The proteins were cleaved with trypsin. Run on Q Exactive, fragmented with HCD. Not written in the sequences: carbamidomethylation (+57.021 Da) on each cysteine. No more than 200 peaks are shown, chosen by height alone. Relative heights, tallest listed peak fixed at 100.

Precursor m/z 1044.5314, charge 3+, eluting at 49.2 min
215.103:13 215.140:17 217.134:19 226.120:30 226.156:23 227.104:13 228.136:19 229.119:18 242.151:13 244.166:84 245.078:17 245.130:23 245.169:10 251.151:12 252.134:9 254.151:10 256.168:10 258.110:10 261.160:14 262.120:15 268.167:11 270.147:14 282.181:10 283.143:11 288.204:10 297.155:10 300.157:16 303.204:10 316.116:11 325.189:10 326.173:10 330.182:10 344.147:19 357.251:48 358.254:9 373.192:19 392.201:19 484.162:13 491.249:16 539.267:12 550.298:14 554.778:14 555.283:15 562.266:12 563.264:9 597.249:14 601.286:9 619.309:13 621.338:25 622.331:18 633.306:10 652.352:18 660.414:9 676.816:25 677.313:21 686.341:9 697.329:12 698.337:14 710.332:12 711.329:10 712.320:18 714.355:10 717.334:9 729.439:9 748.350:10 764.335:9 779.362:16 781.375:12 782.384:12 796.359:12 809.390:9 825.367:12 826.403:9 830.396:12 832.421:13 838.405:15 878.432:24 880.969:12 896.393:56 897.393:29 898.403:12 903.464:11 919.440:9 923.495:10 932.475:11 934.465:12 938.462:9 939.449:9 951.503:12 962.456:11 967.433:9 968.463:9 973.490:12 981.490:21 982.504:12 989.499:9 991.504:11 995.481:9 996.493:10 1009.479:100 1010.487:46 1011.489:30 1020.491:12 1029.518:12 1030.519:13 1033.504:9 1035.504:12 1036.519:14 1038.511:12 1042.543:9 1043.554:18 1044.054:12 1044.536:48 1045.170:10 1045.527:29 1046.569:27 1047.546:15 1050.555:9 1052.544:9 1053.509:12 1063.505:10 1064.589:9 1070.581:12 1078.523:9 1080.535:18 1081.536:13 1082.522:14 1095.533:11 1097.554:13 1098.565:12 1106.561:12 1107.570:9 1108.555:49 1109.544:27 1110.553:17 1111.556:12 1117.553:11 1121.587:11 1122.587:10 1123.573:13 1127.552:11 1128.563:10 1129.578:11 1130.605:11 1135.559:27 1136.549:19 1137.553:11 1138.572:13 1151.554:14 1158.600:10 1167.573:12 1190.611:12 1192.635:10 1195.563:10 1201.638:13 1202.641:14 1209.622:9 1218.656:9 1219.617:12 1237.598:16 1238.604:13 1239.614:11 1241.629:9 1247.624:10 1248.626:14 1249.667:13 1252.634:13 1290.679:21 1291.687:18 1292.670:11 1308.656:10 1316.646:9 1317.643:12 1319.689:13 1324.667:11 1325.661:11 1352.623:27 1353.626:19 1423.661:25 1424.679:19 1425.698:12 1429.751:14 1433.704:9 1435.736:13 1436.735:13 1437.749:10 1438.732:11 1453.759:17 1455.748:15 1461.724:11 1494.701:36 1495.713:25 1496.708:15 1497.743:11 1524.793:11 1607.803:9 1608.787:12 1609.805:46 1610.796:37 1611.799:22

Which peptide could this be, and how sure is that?
#1 ADIIHACDIVEDAAIAYGYNNIQMILPK 99%

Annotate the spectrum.
y2 244.166 | y3 357.251 | y6 729.439 | y11 1290.679 | y12 1453.759 | y13 1524.793 | y26^3 982.504 | b3 300.157 | b5 550.298 | b6 621.338 | b7 781.375 | b8 896.393 | b9 1009.479 | b10 1108.555 | b10^2 554.778 | b11 1237.598 | b11^2 619.309 | b12 1352.623 | b12^2 676.816 | b13 1423.661 | b13^2 712.320 | b14 1494.701 | b15 1607.803 | y2-H2O 226.156 | y12-NH3 1436.735 | y21-NH3^2 1167.573 | y22-NH3^2 1247.624 | a9 981.490 | prec-H2O^3 1038.511 | internal AAI 256.168 | internal DAA 258.110 | internal EDA 316.116 | internal VED 344.147 | internal IQM 373.192 | internal HACD 484.162 | y2+i 245.169 | y3+i 358.254 | b10^2+i 555.283 | b12^2+i 677.313 | b7+i 782.384 | b8+i 897.393 | b8+2i 898.403 | b9+i 1010.487 | b9+2i 1011.489 | b11+i 1238.604 | b11+2i 1239.614 | y11+i 1291.687 | b12+i 1353.626 | y12-NH3+i 1437.749 | b14+i 1495.713 | b14+2i 1496.708